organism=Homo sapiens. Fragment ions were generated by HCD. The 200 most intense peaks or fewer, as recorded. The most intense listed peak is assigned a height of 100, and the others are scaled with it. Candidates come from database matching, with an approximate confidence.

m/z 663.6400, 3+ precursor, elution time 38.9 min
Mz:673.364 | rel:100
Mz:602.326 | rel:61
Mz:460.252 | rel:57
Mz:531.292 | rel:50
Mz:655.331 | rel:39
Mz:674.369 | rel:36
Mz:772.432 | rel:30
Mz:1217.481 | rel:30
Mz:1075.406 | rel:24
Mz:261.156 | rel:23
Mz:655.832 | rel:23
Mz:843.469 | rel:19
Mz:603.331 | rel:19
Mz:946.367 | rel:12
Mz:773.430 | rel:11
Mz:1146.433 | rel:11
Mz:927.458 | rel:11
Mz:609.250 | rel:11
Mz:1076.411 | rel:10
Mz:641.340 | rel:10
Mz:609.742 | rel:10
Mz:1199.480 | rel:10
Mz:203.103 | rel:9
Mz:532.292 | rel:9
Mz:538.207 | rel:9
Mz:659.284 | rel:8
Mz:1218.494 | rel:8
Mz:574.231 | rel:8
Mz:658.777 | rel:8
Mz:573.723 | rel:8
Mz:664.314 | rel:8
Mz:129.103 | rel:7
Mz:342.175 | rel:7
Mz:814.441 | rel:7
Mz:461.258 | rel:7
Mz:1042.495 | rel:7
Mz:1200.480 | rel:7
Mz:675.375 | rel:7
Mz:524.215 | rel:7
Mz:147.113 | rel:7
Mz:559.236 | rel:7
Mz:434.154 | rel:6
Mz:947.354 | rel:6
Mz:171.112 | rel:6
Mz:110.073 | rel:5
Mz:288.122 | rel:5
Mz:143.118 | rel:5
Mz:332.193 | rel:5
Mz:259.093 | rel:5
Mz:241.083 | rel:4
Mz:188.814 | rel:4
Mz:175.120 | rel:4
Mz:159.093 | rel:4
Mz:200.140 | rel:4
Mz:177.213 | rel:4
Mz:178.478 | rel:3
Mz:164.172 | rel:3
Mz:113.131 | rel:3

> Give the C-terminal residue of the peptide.
The residue is lysine (K).

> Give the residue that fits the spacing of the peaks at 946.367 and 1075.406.
The peaks are 129.039 apart, matching glutamate (E) with residue mass 129.043.

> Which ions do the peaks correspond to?
y1 +K at 147.11, y3 +GG at 261.16, y4 +A at 332.19, y6 +GA at 460.25, y7 +A at 531.29, y8 +A at 602.33, y9 +A at 673.36, y10 +V at 772.43, y11 +A at 843.47, b3 +TEG at 288.12, b6 +AAE at 559.24, b9 +EEE at 946.37, b10 +E at 1075.41, b12 +AA at 1217.48, y1-H2O at 129.10, b12-H2O at 1199.48, a2 at 203.10, AV-CO internal at 143.12, AV internal at 171.11, EE-H2O internal at 241.08, EE internal at 259.09, y6 13C at 461.26, y7 13C at 532.29, y8 13C at 603.33, y9 13C at 674.37, y9 13C2 at 675.38, y10 13C at 773.43, b10 13C at 1076.41, b12-H2O 13C at 1200.48, b12 13C at 1218.49

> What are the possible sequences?
1) TEGAAEEEEEAAVAAAGAAGGK (prob. 99%)

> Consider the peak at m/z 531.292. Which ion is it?
The annotation at m/z 531.292 is y7, which stands for the last 7 residues (AGAAGGK), charge 1+.

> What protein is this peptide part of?
Testis-expressed protein 13A (TEX13A, Q9BXU3), residues 170 to 191.

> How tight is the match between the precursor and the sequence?
Compared with the calculated m/z (663.6396), the error amounts to +0.6 ppm.

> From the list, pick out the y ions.
y1, y3, y4, y6, y7, y8, y9, y10 and y11.